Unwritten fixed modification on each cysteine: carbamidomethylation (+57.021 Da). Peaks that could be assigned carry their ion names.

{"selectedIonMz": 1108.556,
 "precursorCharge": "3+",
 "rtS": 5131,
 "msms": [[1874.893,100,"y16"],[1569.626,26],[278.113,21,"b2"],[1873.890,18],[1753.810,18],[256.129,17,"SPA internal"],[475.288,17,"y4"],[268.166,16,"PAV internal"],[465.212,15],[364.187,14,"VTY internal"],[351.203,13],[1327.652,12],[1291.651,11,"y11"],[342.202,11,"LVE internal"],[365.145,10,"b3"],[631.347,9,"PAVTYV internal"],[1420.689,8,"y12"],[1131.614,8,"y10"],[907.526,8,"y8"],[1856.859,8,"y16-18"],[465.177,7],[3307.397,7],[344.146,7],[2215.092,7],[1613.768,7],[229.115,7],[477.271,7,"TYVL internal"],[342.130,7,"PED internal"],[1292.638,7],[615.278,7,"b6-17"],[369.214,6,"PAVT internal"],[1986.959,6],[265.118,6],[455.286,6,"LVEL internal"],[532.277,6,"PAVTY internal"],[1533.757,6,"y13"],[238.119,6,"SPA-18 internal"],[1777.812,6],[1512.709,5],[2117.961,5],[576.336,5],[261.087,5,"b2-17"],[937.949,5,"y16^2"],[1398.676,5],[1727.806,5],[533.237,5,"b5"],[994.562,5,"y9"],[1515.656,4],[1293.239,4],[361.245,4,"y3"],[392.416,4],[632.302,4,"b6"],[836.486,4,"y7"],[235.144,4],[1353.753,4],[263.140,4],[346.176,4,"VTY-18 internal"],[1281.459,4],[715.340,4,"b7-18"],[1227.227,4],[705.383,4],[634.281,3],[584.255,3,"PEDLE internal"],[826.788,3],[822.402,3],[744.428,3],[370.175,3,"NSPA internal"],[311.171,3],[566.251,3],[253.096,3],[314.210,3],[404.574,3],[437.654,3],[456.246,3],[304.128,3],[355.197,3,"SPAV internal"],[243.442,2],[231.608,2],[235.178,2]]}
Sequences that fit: {"YNSPAVTYVLVELPEDLECHSATFINTLK": "99%"}
Molecular formula: C150H231N35O48S
Monoisotopic mass: 3322.6431 Da
Share of listed intensity explained: 57%
Cleavages seen: 14 of 28
Protein's organism: Schistosoma mansoni
Neutral mass: 3322.646 Da

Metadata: The material is from Schistosoma mansoni. Peptides were generated by digestion with trypsin.